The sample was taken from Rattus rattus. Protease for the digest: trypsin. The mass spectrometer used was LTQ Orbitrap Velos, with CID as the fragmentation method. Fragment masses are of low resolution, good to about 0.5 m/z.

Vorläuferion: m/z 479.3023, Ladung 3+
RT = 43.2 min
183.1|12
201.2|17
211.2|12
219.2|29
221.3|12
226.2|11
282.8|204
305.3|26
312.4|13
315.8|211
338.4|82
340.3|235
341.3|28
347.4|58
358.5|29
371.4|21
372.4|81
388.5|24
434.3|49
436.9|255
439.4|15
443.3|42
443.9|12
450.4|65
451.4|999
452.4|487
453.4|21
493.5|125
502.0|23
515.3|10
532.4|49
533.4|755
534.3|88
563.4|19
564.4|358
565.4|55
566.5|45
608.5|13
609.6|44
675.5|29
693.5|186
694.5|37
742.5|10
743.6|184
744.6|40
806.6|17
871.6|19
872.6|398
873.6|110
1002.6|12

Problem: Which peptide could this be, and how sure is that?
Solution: [iTRAQ8plex]-EVPIEIK[iTRAQ8plex]
Confidence in the match: confident

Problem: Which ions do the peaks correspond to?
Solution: 451.4 (y1); 564.4 (y2); 282.8 (y2++); 693.5 (y3); 347.4 (y3++); 806.6 (y4); 502.0 (y6++); 434.3 (b1); 533.4 (b2); 315.8 (b3++); 743.6 (b4); 372.4 (b4++); 872.6 (b5); 436.9 (b5++); 493.5 (b6++); 675.5 (y3-H2O); 534.3 (b2 isotope); 565.4 (y2 isotope); 694.5 (y3 isotope); 744.6 (b4 isotope); 873.6 (b5 isotope)

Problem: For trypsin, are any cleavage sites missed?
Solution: No missed sites.

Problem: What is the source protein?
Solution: Acyl-coenzyme A thioesterase 8 (Acot8, Q8VHK0, Rattus norvegicus), residues 183 to 189.

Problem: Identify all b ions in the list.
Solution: b1, b2, b3, b4, b5 and b6.

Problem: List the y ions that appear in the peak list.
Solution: y1, y2, y3, y4 and y6.